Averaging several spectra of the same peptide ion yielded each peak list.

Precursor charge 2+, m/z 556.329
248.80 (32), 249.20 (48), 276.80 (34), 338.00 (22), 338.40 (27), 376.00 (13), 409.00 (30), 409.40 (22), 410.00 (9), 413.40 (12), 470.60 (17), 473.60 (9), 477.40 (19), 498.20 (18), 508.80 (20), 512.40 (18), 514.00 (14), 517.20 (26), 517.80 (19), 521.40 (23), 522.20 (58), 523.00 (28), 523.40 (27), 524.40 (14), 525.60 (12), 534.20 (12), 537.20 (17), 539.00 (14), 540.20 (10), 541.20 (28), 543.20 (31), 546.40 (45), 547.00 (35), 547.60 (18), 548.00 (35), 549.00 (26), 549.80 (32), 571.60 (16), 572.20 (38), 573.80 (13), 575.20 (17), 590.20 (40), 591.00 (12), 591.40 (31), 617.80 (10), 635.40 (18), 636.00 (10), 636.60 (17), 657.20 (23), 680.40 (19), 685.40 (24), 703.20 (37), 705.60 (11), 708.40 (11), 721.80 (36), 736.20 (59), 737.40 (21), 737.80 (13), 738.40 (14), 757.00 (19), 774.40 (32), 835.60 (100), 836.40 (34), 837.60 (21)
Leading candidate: YIVTLIAYR
Confidence in the match: 99%
Close rivals: none found
Modified residues: none; Stretches of unproven order: Y1-I2, Y8-R9
Assignments: 835.60: y7; 736.20: y6; 522.20: y4; 249.20: a2; 590.20: b5; 572.20: b5-H2O; 703.20: b6; 547.00: precursor-H2O²⁺; 836.40: y7 M+1; 276.80: b2; 774.40: b7; 409.00: y3; 338.00: y2; 635.40: y5; 376.00: b3

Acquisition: organism=Danio rerio. The fragments were produced by CID. Fragments were measured at unit resolution, so match them within 0.5 m/z.